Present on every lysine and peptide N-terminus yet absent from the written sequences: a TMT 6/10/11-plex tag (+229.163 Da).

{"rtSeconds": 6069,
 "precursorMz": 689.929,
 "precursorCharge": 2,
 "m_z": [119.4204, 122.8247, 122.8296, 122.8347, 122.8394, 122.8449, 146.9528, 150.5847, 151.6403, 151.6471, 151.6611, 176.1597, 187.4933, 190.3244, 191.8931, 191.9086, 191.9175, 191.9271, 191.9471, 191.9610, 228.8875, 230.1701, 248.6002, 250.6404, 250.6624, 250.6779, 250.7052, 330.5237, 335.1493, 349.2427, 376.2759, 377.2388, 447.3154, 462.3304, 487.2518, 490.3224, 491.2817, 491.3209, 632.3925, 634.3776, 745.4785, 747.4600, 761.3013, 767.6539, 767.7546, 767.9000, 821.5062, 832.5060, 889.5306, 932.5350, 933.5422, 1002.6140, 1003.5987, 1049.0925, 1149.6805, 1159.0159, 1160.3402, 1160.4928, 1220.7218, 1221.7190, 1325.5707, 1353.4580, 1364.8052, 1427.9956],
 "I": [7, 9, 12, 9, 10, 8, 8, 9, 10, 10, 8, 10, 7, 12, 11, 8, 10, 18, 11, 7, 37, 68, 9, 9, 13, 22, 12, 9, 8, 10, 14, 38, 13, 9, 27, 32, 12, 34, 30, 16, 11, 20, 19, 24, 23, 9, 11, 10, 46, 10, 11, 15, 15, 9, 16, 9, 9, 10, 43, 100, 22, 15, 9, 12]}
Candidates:
- FIGSLGQAK: 99%
Modifications: only the fixed ones; Monoisotopic mass: 1377.8386 Da; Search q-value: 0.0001; From protein: UDP-N-acetylglucosamine--N-acetylmuramyl-(pentapeptide) pyrophosphoryl-undecaprenol N-acetylglucosamine transferase (murG, A0A7Y7QE10); Residues: 77-85; Organism: Lacticaseibacillus rhamnosus
Annotated peaks: 230.1701 whole tag; 349.2427 a1; 376.2759 y1; 377.2388 b1; 447.3154 y2; 462.3304 a2; 490.3224 b2; 632.3925 y4; 634.3776 b4; 745.4785 y5; 747.4600 b5; 832.5060 y6; 889.5306 y7; 932.5350 b7; 933.5422 b7+i; 1002.6140 y8

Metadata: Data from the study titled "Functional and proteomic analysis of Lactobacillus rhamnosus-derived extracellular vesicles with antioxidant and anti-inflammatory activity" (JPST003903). The sample comes from Lacticaseibacillus rhamnosus. The sample: strain: BS-Pro-8 (KCTC 15876BP); material: bacterial vesicles (extracellular vesicles and cell-derived vesicles, pooled); method: TMT 6-plex, nano-LC C18, Orbitrap Exploris 480; tmt channels: extracellular vesicles and cell-derived vesicles. The peptides come from proteins digested with trypsin. Fragmentation: HCD.